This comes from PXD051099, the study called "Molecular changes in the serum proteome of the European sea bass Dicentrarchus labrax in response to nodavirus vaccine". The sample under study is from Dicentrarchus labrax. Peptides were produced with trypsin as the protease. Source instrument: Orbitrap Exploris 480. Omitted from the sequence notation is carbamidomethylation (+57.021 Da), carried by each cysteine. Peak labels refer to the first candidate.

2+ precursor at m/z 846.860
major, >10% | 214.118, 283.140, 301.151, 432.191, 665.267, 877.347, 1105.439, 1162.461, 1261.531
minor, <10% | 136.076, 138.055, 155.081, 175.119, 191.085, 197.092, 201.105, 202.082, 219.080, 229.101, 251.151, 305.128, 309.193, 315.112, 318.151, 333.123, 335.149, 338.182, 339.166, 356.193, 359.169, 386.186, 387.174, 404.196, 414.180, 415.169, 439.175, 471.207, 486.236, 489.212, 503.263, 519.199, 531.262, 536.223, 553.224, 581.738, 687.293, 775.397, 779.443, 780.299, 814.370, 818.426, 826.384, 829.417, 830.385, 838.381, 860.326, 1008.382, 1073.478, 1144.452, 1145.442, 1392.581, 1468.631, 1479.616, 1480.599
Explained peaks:
175.119 → y1 +R
335.149 → y2 +C
536.223 → y4 +SN
665.267 → y5 +E
780.299 → y6 +D
877.347 → y7 +P
439.175 → y7 2+
1008.382 → y8 +M
1105.439 → y9 +P
553.224 → y9 2+
1162.461 → y10 +G
581.738 → y10 2+
1261.531 → y11 +V
1392.581 → y12 +M
1479.616 → y13 +S
214.118 → b2 +VN
301.151 → b3 +S
432.191 → b4 +M
531.262 → b5 +V
519.199 → y4-NH3
860.326 → y7-NH3
1144.452 → y10-H2O
1145.442 → y10-NH3
197.092 → b2-NH3
283.140 → b3-H2O
414.180 → b4-H2O
415.169 → b4-NH3
404.196 → a4
503.263 → a5
155.081 → int. GP
191.085 → int. SM-CO
201.105 → int. PM-CO
202.082 → int. NS
219.080 → int. SM
229.101 → int. PM
315.112 → int. NSM-H2O
318.151 → int. SMV
333.123 → int. NSM
Proposed sequence: VNSMVGPMPDESNCR [0.99]
Modified residues: only the fixed ones | Chemical formula: C66H109N21O25S3 | Theoretical neutral mass: 1691.7066 Da | Bond coverage: 12 of 14 | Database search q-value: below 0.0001 | From protein: ferroxidase (f5, A0A8C4P120) | Residues: 1479-1493 | Precursor neutral mass: 1691.705 Da | Residues the ladder does not order: V1-N2, S12-N13